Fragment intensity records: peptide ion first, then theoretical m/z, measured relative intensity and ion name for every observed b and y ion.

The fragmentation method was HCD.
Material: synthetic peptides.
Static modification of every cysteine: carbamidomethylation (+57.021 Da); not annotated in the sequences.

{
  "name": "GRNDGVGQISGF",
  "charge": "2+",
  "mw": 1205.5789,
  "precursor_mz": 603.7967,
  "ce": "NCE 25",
  "mass": [166.086,214.130,223.108,310.140,328.173,392.688,423.224,443.200,449.230,492.746,500.221,521.257,551.282,599.290,608.304,656.311,707.372,764.394,784.370,897.454,984.486,1041.507],
  "int": [6802,200,6099,7402,200,2600,2500,1000,2900,3799,600,1400,300,5098,1100,1400,100,200,8101,10000,3601,1600],
  "label": ["y1","b2","y2","y3","b3","b8(2+)","y4","b4","b9(2+)","b10(2+)","b5","b11(2+)","y5","b6","y6","b7","y7","y8","b8","b9","b10","b11"]
}

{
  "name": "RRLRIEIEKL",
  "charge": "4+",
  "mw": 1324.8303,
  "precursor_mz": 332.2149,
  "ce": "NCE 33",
  "mass": [132.102,157.108,194.803,260.197,275.512,291.701,313.210,348.243,356.221,412.764,426.294,469.306,533.828],
  "int": [2800,500,300,300,10000,800,600,600,2600,5498,500,1000,2500],
  "label": ["y1","b2(2+)","b4(3+)","y2","b6(3+)","b4(2+)","b2","b5(2+)","b8(3+)","b6(2+)","b3","b7(2+)","b8(2+)"]
}

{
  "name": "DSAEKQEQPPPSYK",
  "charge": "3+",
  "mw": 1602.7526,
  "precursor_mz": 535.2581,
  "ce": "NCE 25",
  "mass": [147.113,203.066,274.103,296.160,344.687,394.675,403.146,458.704,494.261,507.230,531.241,591.314,601.314,659.299,665.836,688.366,701.354,744.870,788.342,816.425,916.401],
  "int": [100,2300,300,200,5200,1000,400,1100,700,200,200,2400,1000,500,2000,10000,5000,200,1500,100,1400],
  "label": ["y1","b2","b3","y5(2+)","y6(2+)","b7(2+)","b4","b8(2+)","y4","b9(2+)","b5","y5","y10(2+)","b6","y11(2+)","y6","y12(2+)","y13(2+)","b7","y7","b8"]
}

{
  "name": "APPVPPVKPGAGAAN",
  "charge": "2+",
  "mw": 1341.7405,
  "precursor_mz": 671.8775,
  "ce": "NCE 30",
  "mass": [133.061,169.097,204.098,266.150,332.156,365.218,403.194,462.271,489.772,557.268,570.332,605.851,636.359,685.363,784.431,881.484,978.537,1077.605,1174.658],
  "int": [1000,3101,300,3799,800,3999,700,300,2700,1400,300,400,3301,300,200,600,10000,300,2600],
  "label": ["y1","b2","y2","b3","y4","b4","y5","b5","y11(2+)","y7","b13(2+)","b14(2+)","y14(2+)","y8","y9","y10","y11","y12","y13"]
}

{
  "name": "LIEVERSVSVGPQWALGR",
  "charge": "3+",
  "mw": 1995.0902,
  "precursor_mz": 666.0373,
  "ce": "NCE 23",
  "mass": [227.175,232.140,345.224,356.218,414.235,416.262,442.741,463.769,492.275,507.285,535.791,556.819,585.330,602.341,697.886,706.891,730.399,771.413,790.925,820.947,826.444,827.462,884.474,885.468,926.531,942.010,983.542,1013.563,1070.574,1112.631,1169.643],
  "int": [1801,400,400,500,3101,900,2400,300,800,400,500,200,800,1100,200,200,300,700,300,1600,300,2200,2000,10000,700,700,200,600,800,1600,1200],
  "label": ["b2","y2","y3","b3","b7(2+)","y4","y8(2+)","b8(2+)","y9(2+)","b9(2+)","y10(2+)","b10(2+)","b11(2+)","y5","b13(2+)","y13(2+)","y6","y14(2+)","b14(2+)","y15(2+)","b15(2+)","b7","y8","y16(2+)","b8","y17(2+)","y9","b9","y10","b10","y11"]
}

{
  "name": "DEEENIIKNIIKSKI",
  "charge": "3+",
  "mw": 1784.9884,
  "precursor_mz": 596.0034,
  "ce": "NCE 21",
  "mass": [132.102,245.077,294.708,347.229,374.119,408.271,472.319,475.324,503.162,528.861,543.259,585.403,588.408,599.801,617.205,642.424,656.343,706.945,730.289,771.467,827.954,843.373,1085.511],
  "int": [2300,4900,500,600,1200,400,1600,1300,500,1700,1500,600,3601,1100,500,2200,400,3899,500,10000,3999,600,800],
  "label": ["y1","b2","y5(2+)","y3","b3","y7(2+)","y8(2+)","y4","b4","y9(2+)","b9(2+)","y10(2+)","y5","b10(2+)","b5","y11(2+)","b11(2+)","y12(2+)","b6","y13(2+)","b14(2+)","b7","b9"]
}